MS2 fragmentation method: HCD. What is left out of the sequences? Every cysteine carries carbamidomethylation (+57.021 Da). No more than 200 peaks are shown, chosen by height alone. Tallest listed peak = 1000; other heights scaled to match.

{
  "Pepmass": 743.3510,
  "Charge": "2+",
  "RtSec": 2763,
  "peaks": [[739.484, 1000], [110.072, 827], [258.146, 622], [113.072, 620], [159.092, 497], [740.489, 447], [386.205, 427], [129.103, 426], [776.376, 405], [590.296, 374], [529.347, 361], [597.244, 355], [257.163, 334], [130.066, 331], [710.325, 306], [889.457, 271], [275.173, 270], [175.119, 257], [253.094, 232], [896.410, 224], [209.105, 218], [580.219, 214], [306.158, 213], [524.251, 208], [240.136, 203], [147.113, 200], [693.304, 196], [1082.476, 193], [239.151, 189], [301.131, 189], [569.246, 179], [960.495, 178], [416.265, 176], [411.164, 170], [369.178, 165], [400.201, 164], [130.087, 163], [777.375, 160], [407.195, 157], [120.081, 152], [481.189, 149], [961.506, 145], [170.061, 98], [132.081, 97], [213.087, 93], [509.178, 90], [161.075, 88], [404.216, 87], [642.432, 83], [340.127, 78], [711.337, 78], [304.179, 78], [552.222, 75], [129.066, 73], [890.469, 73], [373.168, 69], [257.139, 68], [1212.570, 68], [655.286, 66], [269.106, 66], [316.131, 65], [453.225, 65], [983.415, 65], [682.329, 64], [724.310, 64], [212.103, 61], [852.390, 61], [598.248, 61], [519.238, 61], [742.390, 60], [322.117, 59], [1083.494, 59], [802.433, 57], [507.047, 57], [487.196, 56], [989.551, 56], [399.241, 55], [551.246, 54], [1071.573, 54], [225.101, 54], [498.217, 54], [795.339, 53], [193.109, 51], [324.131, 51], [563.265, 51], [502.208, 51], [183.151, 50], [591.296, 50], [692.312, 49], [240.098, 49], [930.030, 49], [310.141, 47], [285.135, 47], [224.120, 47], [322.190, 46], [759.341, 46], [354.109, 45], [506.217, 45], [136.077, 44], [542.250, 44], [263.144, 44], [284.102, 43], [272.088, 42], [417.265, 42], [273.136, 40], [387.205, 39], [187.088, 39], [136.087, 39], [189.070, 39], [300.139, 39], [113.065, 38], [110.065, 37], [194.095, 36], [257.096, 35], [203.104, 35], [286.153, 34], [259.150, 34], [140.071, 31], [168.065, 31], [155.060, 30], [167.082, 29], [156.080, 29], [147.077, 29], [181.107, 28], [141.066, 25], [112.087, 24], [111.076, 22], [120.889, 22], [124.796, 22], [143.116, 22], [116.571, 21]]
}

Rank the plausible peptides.
WSDHAIWWEQK - 0.99

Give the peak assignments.
110.072 [immonium H]; 111.076 [immonium H iso1]; 129.103 [y1-H2O+]; 130.087 [y1-NH3+]; 147.113 [y1+]; 159.092 [immonium W]; 257.163 [y2-H2O+]; 258.146 [y2-NH3+]; 259.150 [y2-NH3+ iso1]; 275.173 [y2+]; 322.117 [int SDH-H2O]; 322.190 [int HAI]; 324.131 [int DHA]; 340.127 [int SDH]; 386.205 [y3-H2O+]; 387.205 [y3-H2O+ iso1]; 404.216 [y3+]; 411.164 [int SDHA]; 502.208 [int WWE]; 569.246 [a5+]; 590.296 [y4+]; 591.296 [y4+ iso1]; 597.244 [b5+]; 598.248 [b5+ iso1]; 682.329 [a6+]; 692.312 [b6-H2O+]; 710.325 [b6+]; 759.341 [y5-NH3+]; 776.376 [y5+]; 777.375 [y5+ iso1]; 889.457 [y6+]; 896.410 [b7+]; 960.495 [y7+]; 961.506 [y7+ iso1]; 1082.476 [b8+]; 1212.570 [y9+]

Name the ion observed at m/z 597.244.
Identity of m/z 597.244: b5+ - the first 5 residues (WSDHA), charge 1+.

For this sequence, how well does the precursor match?
The error is +2.5 ppm relative to the theoretical m/z of 743.3491.

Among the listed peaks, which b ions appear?
b5, b6, b7 and b8.